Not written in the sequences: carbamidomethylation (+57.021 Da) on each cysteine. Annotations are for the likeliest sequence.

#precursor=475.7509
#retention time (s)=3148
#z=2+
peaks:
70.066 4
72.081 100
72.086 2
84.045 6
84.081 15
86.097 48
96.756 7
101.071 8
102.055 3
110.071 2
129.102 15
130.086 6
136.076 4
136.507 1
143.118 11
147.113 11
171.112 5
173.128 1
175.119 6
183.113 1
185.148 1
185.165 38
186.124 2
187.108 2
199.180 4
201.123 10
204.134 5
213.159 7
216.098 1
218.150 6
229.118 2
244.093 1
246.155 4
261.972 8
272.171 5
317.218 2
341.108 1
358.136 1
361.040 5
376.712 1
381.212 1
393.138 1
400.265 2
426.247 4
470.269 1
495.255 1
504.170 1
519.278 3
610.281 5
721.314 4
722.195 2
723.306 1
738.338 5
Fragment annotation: 72.081 = V immonium, 84.045 = Q-NH3 immonium, 84.081 = K-NH3 immonium, 86.097 = L/I immonium, 101.071 = Q immonium, 129.102 = y1-H2O, 130.086 = y1-NH3, 136.076 = Y immonium, 147.113 = y1, 185.165 = a2, 201.123 = y2-NH3, 213.159 = b2, 216.098 = internal QD-CO, 218.150 = y2, 244.093 = internal QD, 358.136 = internal QDN, 381.212 = y3, 393.138 = internal DNY, 495.255 = y4, 610.281 = y5, 721.314 = y6-NH3, 738.338 = y6
Possible peptides: {"VLQDNYAK": "99%"}
Molecular formula: C42H67N11O14 | Intensity explained: 75% | Bond coverage: 6 of 7 | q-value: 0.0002 | Residues whose order the peaks leave open: V1-L2

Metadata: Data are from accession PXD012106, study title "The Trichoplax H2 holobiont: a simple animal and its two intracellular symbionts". The sample was taken from Trichoplax sp. H2. The sample: material: whole animals. Enzyme: trypsin. For these measurements the instrument was Q Exactive and fragmentation was done by HCD.